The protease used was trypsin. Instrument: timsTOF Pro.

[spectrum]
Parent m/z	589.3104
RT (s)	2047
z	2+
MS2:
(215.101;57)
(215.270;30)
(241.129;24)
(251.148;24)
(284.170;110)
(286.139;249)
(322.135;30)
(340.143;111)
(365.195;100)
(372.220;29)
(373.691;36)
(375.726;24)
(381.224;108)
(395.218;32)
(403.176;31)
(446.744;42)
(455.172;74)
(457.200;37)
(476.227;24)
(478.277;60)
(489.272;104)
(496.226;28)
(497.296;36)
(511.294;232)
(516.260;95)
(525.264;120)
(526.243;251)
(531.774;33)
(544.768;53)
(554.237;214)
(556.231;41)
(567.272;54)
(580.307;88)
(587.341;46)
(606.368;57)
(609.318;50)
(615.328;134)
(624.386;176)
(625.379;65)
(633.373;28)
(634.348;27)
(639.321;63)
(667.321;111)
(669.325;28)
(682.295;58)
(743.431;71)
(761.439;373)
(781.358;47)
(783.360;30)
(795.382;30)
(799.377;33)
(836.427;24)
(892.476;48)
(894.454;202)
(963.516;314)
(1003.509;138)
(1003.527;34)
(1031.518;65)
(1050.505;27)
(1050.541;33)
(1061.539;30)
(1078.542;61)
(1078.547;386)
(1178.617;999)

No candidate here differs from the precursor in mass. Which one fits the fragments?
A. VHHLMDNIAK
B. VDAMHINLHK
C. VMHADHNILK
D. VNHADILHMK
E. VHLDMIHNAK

Option B.

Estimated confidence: 99%
Marked peaks:
y9: 1078.547
y6: 761.439
y8: 963.516
a5: 526.243
b3: 286.139
y4: 511.294
b5: 554.237
b8: 894.454
y5: 624.386
a9: 1003.509
internal-AMH: 340.143
b6: 667.321
y2: 284.170
y6++: 381.224
internal-HIN: 365.195
b9++: 516.260
parent-H2O++: 580.307
internal-DAMH: 455.172
b9: 1031.518
internal-HINL: 478.277
b2: 215.101
y7: 892.476
b7: 781.358
y7++: 446.744
y9-NH3: 1061.539
internal-HI: 251.148